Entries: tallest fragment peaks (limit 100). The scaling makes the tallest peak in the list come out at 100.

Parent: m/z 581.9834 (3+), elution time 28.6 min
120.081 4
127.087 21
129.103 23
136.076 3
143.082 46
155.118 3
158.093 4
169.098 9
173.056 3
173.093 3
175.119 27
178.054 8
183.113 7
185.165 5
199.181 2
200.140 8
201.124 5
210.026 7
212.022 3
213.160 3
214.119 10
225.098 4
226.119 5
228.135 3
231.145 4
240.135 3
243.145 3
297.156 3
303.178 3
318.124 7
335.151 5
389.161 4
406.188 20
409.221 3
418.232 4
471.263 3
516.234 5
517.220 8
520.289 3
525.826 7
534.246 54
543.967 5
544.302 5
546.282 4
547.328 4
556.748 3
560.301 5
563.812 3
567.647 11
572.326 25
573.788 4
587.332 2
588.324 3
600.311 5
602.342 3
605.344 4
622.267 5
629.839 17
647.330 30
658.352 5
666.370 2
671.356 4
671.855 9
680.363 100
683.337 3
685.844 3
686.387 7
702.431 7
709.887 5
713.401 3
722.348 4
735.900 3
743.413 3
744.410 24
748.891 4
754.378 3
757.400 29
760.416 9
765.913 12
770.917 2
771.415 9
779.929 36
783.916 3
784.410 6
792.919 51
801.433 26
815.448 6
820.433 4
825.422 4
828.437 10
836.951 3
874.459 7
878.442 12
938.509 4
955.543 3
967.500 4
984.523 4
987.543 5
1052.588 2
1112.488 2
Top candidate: AAAK[Carbamyl]TDRLNLLQAC[Carbamidomethyl]R 90%
Formula: C71H126N26O23S; Error: +4.2 ppm; Share of listed intensity explained: 59%; Bonds covered: 14 of 14; Species: Candidatus Nitrospira; Neutral mass: 1742.928 Da; Order taken from the database: none
Explained peaks: 175.12: y1, 335.15: y2, 406.19: y3, 534.25: y4, 647.33: y5, 760.42: y6, 874.46: y7, 987.54: y8, 572.33: y9^2+, 629.84: y10^2+, 680.36: y11^2+, 765.91: y12^2+, 801.43: y13^2+, 836.95: y14^2+, 143.08: b2, 214.12: b3, 757.40: b7, 984.52: b9, 158.09: y1-NH3, 318.12: y2-NH3, 389.16: y3-NH3, 516.23: y4-H2O, 517.22: y4-NH3, 563.81: y9-NH3^2+, 671.36: y11-H2O^2+, 671.86: y11-NH3^2+, 792.92: y13-NH3^2+, 828.44: y14-NH3^2+, 967.50: b9-NH3, 200.14: int(LN-CO), 228.14: int(LN), 243.15: int(AK[Carbamyl])

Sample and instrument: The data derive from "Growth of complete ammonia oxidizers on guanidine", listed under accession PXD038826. This sample is of Candidatus Nitrospira inopinata origin. Proteolytic enzyme: trypsin. Precursors were fragmented using HCD; instrument: Q Exactive HF.